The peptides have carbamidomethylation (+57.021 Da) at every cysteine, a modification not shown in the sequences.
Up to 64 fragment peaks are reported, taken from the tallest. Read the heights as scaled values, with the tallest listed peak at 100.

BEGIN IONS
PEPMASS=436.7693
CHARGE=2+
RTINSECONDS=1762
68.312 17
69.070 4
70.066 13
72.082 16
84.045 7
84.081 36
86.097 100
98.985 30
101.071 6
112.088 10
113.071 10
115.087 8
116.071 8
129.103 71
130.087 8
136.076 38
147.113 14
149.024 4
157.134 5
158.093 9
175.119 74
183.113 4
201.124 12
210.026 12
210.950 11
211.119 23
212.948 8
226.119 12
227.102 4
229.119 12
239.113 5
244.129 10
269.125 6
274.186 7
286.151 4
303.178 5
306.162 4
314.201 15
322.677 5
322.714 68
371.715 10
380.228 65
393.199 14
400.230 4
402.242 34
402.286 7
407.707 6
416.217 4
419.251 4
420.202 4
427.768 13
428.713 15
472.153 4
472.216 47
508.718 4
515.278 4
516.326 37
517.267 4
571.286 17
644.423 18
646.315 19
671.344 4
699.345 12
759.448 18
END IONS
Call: IDKNKVR, very strong
Calculated mass: 871.5240 Da; Precursor mass error: +0.1 ppm; Bond coverage: 6 of 6; Protein match: Large ribosomal subunit protein uL18 (rplR, Q99S37); Residues whose order the peaks leave open: none
Ion assignments: 175.119: y1+, 274.186: y2+, 402.286: y3+, 516.326: y4+, 644.423: y5+, 322.714: y5++, 759.448: y6+, 380.228: y6++, 229.119: b2+, 158.093: y1-NH3+, 314.201: y5-NH3++, 371.715: y6-NH3++, 201.124: a2+, 427.768: prec-H2O++, 244.129: internal DK, 72.082: immonium V, 84.081: immonium K-NH3, 86.097: immonium L/I, 112.088: immonium R-NH3

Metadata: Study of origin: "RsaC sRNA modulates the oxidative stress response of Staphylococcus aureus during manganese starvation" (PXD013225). The specimen is from Staphylococcus aureus. Sample details: material: cytoplasmic proteins; method: label-free nanoLC-MS/MS. Protease for the digest: trypsin.